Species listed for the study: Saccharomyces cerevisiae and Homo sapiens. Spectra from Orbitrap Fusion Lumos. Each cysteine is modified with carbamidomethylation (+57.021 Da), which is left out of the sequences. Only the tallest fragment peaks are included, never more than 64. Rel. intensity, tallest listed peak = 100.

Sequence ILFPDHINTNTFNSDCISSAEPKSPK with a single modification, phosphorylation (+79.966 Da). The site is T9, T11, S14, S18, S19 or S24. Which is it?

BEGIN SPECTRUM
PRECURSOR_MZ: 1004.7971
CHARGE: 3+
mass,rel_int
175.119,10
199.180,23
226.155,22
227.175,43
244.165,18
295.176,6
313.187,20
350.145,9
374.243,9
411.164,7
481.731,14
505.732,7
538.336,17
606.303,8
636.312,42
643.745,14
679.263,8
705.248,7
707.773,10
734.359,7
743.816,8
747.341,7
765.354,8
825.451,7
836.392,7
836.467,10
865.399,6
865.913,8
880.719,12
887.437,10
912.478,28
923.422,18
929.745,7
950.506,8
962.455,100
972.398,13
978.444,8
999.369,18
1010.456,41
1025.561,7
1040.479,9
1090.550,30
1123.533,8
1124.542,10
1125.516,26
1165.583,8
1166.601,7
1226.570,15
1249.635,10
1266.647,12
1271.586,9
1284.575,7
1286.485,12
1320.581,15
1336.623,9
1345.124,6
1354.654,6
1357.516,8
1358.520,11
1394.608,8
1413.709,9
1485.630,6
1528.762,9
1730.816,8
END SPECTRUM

S24 fits y5 at 636.312, y6 at 765.354 and y7 at 836.392; the alternative, S19, fails to. Judged by y5 at 636.312, y6 at 765.354 and y8 at 923.422, the fit is to S24 and not to S18. S24 fits y5 at 636.312, y8 at 923.422 and y9 at 1010.456; the alternative, S14, fails to. Site: S24. Peptide: ILFPDHINTNTFNSDCISSAEPKS[Phospho]PK.

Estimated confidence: 99%
Interpreted peaks:
b2	227.175
y5	636.312
y9	1010.456
y9-H3PO4	912.478
a2	199.180
y2-H2O	226.155
y3-H3PO4	313.187
y8	923.422
y2	244.165
y5-H3PO4	538.336
b11	1266.647
y10 isotope	1124.542
b7	836.467
b12	1413.709
internal PDH	350.145
b3	374.243
b8	950.506
y10	1123.533
y6	765.354
y7	836.392
y9 2+	505.732
y6-H2O	747.341
y3	411.164
y8-H3PO4	825.451
y10-H3PO4	1025.561
y13	1485.630